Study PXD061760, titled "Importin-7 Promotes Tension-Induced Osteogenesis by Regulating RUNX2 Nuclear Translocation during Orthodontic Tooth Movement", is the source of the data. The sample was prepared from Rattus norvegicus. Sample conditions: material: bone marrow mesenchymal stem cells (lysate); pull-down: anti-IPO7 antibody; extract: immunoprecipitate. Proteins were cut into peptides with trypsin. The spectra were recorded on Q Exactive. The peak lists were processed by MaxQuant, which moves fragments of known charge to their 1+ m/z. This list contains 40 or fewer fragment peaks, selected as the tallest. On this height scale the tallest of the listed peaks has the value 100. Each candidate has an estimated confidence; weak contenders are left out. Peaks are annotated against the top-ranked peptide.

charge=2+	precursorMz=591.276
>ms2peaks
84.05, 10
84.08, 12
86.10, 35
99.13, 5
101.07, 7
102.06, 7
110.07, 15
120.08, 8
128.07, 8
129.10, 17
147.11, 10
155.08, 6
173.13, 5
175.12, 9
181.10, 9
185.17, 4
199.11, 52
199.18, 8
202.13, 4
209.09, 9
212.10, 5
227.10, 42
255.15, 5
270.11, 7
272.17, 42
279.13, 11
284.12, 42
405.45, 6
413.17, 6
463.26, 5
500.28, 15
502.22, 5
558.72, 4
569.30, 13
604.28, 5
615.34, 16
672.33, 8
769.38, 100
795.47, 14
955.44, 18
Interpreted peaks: 175.12 y1 +R | 272.17 y2 +P | 500.28 y4 +VE | 672.33 y6 +GD | 769.38 y7 +P | 955.44 y9 +GE | 227.10 b2 +[Delta:H(2)C(2)]-EA | 284.12 b3 +G | 413.17 b4 +E | 255.15 y2-NH3 | 209.09 b2-H2O | 128.07 a1 | 199.11 a2 | 155.08 PG internal | 270.11 PGD internal | 84.05 Imm-E-H2O | 102.06 Imm-E
Sequence: [Delta:H(2)C(2)]-EAGEPGDVEPR
Chance of being right: 85%
Other contenders: none found
Modified residues: an acetaldehyde adduct on the N-terminus
Theoretical neutral mass: 1180.5360 Da
Cleavages seen: 7 of 10
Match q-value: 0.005
Neutral mass: 1180.537 Da
Stretches of unproven order: E1-A2, G6-D7, V8-E9